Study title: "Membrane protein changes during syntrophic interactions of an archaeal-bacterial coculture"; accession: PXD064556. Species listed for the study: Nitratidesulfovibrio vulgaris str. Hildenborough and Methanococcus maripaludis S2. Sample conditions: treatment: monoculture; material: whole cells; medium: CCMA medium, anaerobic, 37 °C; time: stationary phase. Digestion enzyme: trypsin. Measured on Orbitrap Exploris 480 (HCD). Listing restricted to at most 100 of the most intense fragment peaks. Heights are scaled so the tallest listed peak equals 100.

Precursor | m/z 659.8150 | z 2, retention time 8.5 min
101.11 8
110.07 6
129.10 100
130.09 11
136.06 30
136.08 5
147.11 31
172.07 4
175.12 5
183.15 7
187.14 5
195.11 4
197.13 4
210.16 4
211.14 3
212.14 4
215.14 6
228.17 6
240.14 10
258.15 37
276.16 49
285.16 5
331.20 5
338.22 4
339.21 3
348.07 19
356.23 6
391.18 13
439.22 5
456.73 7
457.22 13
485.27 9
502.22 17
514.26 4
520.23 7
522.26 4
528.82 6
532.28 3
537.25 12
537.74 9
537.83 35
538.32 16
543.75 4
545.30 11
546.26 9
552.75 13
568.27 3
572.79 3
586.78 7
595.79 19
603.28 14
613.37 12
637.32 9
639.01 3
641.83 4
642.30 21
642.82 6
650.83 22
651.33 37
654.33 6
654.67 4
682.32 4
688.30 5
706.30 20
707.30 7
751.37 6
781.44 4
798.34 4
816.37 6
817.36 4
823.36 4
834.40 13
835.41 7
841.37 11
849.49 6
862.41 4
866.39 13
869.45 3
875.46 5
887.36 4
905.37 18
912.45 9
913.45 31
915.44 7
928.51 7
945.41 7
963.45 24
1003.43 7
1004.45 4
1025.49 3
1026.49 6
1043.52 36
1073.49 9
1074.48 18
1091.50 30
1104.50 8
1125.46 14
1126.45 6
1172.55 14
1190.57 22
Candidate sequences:
1. ITTHDNPTYEK (confidence 0.90)
Formula: C57H87N15O21 | Monoisotopic mass: 1317.6201 Da | Precursor mass error: -3.5 ppm | Bond coverage: 9 of 10 | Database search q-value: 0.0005 | Source protein: Alanine dehydrogenase (ald, Q6LX40) | Location: 281-291 | Measured neutral mass: 1317.615 Da | Order taken from the database: P7-T8
Ions assigned:
  101.11 imm K
  110.07 imm H
  129.10 y1-H2O
  130.09 y1-NH3
  136.08 imm Y
  147.11 y1
  187.14 a2
  197.13 b2-H2O
  215.14 b2
  258.15 y2-H2O
  276.16 y2
  439.22 y3
  502.22 y8(2+)
  522.26 y4-H2O
  543.75 y9-H2O(2+)
  552.75 y9(2+)
  568.27 b5
  603.28 y10(2+)
  637.32 y5
  682.32 b6
  751.37 y6
  862.41 b8-H2O
  866.39 y7
  1104.50 y9
Probable second peptide in the scan: KVQEKWEDEK (2+, m/z 659.83): b2 228.17, b3 356.23, y3 391.18, b4 485.27, y4 520.23, b5 613.37, y5 706.30, y6 834.40, b8 1043.52, y8 1091.50, y9 1190.57